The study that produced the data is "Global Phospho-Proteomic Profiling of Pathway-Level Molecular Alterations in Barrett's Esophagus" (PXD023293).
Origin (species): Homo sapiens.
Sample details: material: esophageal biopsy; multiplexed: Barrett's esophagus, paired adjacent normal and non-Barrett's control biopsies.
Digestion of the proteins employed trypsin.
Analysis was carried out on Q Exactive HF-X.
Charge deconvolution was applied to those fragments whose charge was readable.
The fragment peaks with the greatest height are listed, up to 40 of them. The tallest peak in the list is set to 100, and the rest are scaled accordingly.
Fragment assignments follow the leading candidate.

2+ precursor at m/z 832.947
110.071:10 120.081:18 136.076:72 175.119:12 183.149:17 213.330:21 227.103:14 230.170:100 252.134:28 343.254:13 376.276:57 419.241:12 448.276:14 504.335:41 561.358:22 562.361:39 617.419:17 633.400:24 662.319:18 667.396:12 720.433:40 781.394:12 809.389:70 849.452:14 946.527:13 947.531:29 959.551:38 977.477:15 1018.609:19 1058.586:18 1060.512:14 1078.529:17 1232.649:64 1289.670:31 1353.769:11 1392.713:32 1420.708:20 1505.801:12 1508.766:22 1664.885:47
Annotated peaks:
mz,ion
343.254,b1
959.551,b6
1232.649,b9
1289.670,b10
1420.708,b11
1392.713,a11
1664.885,p
120.081,immonium F
230.170,intact tag
Call: (+229.16)-ITFRPDSADGMLL (0.65); else something unlisted (0.35)